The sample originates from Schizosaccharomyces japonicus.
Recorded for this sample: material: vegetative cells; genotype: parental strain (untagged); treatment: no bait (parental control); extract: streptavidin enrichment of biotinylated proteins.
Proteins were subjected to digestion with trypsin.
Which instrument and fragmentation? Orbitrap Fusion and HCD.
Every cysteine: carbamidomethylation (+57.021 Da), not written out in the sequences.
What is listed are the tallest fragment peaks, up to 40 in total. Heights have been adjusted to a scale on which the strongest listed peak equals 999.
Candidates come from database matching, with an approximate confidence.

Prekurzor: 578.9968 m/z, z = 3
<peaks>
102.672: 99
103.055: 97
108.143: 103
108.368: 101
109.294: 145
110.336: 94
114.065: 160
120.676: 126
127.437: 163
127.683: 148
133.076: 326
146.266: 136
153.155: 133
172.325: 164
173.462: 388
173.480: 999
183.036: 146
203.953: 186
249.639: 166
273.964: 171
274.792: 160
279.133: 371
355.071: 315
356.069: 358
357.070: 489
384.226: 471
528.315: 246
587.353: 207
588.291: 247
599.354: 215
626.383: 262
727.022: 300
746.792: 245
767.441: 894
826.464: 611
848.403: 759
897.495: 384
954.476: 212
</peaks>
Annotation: y9 767.441 | b8 826.464 | y9++ 384.226 | b9 897.495 | b6 626.383 | y6 528.315 | y7 599.354
Matches:
1) KVEAVVAEAAPAAAAAPAK | 90%
Elemental formula: C77H131N21O24
Theoretical neutral mass: 1733.9676 Da
Mass error: +0.6 ppm
Intensity explained: 29%
Bonds covered: 6 of 18
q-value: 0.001
Source protein: Uncharacterized protein (SJAG_01247, B6K058)
Organism: Schizosaccharomyces japonicus
Observed mass: 1733.969 Da
Order not fixed by the main ion series: K1-V6, A7-E8, P11-A12, A14-K19